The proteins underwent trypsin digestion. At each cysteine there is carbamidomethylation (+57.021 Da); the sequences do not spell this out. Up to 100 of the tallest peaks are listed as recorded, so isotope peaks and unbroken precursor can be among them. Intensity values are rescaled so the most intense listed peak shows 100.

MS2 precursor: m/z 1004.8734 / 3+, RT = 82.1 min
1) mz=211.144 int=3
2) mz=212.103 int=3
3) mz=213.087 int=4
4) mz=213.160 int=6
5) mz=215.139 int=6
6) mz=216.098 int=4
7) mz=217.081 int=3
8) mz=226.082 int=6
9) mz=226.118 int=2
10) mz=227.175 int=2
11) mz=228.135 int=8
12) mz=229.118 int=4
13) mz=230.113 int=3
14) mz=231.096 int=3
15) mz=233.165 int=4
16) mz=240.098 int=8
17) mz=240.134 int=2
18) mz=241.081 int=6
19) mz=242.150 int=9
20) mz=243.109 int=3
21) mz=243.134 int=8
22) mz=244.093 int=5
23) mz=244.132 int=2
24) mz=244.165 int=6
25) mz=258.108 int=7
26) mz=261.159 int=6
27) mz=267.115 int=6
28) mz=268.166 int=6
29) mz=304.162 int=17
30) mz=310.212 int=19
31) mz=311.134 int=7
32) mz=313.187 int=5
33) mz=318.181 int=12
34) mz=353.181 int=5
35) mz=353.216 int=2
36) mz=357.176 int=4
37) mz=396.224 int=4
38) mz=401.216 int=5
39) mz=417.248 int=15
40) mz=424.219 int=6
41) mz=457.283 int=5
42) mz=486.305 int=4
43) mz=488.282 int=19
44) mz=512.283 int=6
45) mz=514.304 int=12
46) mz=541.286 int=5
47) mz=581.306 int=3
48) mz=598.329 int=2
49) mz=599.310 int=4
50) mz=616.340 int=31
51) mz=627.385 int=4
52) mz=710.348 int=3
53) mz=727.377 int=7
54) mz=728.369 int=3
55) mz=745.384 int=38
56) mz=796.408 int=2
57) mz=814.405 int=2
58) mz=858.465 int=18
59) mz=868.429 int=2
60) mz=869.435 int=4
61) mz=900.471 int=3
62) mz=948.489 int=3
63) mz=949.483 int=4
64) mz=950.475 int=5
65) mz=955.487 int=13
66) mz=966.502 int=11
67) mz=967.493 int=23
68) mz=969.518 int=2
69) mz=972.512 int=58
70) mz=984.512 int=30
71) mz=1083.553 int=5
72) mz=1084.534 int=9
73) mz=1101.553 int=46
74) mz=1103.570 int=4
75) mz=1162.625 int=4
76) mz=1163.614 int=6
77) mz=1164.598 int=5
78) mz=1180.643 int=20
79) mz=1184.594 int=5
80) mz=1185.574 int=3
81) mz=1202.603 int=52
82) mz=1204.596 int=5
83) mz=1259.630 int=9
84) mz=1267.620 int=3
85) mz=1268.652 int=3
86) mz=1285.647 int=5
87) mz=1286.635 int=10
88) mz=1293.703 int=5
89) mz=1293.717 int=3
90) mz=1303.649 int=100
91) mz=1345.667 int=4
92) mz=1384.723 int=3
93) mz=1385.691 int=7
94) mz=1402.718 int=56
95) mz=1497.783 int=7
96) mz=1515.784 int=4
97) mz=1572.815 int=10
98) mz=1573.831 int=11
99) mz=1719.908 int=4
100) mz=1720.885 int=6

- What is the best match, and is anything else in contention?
  GIAQAANTTGVPVIFGIVTTENIEQAIER
Certainty: 99%

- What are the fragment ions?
  213.087,internal TE-H2O
213.160,internal VI
215.139,internal IE-CO
216.098,internal NT
226.082,internal EN-H2O
228.135,internal NI
230.113,internal EQ-CO
231.096,internal TE
233.165,internal IF-CO
240.098,internal EQ-H2O
242.150,b3
243.134,internal IE
244.093,internal EN
258.108,internal EQ
261.159,internal IF
304.162,y2
310.212,internal PVI
313.187,internal IAQ
318.181,internal IFG
353.181,b4-NH3
353.216,internal GVPV
357.176,internal ENI
417.248,y3
424.219,b5-NH3
457.283,internal PVIF
488.282,y4
512.283,b6
514.304,internal PVIFG
598.329,y5-H2O
599.310,y5-NH3
616.340,y5
627.385,internal PVIFGI
710.348,b8-NH3
727.377,b8
745.384,y6
858.465,y7
955.487,y8-NH3
966.502,b11-H2O
967.493,b11-NH3
972.512,y8
984.512,b11
1083.553,y9-H2O
1084.534,y9-NH3
1101.553,y9
1162.625,b13-H2O
1163.614,b13-NH3
1180.643,b13
1184.594,y10-H2O
1185.574,y10-NH3
1202.603,y10
1285.647,y11-H2O
1293.717,b14
1303.649,y11
1385.691,y12-NH3
1402.718,y12
1572.815,y14
1573.831,y14 M+1

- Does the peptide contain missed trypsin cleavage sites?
  Count: 0.

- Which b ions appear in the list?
  b3, b6, b8, b11, b13 and b14.